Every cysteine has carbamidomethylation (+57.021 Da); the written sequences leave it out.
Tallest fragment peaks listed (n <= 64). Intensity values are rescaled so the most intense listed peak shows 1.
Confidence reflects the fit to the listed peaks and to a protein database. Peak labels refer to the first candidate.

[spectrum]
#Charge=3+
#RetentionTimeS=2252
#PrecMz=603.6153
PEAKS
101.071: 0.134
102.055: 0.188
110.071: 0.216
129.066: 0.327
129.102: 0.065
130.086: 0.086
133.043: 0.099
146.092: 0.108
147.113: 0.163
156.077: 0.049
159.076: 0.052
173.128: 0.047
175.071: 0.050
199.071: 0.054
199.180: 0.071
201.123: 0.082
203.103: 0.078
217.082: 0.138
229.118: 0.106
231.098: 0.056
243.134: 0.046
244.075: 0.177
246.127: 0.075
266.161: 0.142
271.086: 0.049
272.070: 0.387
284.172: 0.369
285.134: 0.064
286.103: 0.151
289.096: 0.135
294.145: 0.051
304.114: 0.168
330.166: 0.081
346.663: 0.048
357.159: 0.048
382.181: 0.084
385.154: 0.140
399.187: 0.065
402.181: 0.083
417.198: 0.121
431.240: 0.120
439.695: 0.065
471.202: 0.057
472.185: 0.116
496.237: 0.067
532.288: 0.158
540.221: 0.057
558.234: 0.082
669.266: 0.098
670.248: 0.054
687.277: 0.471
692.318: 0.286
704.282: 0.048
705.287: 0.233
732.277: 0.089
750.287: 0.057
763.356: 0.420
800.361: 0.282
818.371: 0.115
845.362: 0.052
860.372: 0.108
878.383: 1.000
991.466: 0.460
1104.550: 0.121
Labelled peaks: 147.113 y1, 284.172 y2, 431.240 y3, 532.288 y4, 692.318 y5, 346.663 y5^2+, 763.356 y6, 382.181 y6^2+, 878.383 y7, 439.695 y7^2+, 991.466 y8, 496.237 y8^2+, 1104.550 y9, 289.096 b2, 402.181 b3, 705.287 b6, 818.371 b7, 129.102 y1-18, 130.086 y1-17, 266.161 y2-18, 860.372 y7-18, 271.086 b2-18, 272.070 b2-17, 385.154 b3-17, 471.202 b4-18, 472.185 b4-17, 558.234 b5-18, 687.277 b6-18, 800.361 b7-18, 101.071 a1, 173.128 int. LS-28, 175.071 int. SS, 199.071 int. SE-18, 201.123 int. LS, 217.082 int. SE, 229.118 int. LD, 243.134 int. EL, 285.134 int. FH, 286.103 int. SSE-18, 304.114 int. SSE, 330.166 int. SEL, 417.198 int. LSSE, 102.055 Imm-E, 110.071 Imm-H, 133.043 Imm-C(cam)
Peptide: QCLSSELLDACTFHK (prob. 99%)
Molecular formula: C76H121N21O26S2
Monoisotopic mass: 1807.8233 Da
Bond coverage: 11 of 14
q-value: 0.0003
Source protein: Inhibitor of carbonic anhydrase (Inhca, Q9DBD0)

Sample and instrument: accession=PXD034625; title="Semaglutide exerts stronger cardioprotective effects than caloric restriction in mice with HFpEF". The sample was sourced from Mus musculus. Sample details: material: blood plasma. Proteins were digested with trypsin. How were the ions fragmented? By HCD.